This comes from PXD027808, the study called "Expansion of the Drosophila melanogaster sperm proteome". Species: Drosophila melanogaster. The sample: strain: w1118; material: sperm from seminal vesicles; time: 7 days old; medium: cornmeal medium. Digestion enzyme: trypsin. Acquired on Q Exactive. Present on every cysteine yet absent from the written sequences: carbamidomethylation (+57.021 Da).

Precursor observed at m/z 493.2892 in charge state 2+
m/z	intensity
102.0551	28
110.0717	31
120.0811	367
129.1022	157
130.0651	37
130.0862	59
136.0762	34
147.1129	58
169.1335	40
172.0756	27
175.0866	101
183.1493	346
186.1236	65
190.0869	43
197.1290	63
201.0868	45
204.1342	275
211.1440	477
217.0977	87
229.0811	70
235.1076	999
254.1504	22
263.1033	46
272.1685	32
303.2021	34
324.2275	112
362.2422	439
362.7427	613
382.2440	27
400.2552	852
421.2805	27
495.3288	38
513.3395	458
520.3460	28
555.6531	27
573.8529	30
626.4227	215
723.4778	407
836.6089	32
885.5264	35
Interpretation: DFPLLPVGK
P(correct): 99%
Mass error: -0.6 ppm
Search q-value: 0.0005
Precursor neutral mass: 984.564 Da
Fragment ions: 147.1129 = y1; 204.1342 = y2; 303.2021 = y3; 400.2552 = y4; 513.3395 = y5; 626.4227 = y6; 723.4778 = y7; 362.2422 = y7^2; 263.1033 = b2; 129.1022 = y1-18; 130.0862 = y1-17; 186.1236 = y2-18; 382.2440 = y4-18; 235.1076 = a2; 169.1335 = internal PV-28; 183.1493 = internal PL-28; 197.1290 = internal PV; 211.1440 = internal PL; 254.1504 = internal PVG; 324.2275 = internal PLL; 421.2805 = internal PLLP; 520.3460 = internal PLLPV; 120.0811 = imm(F)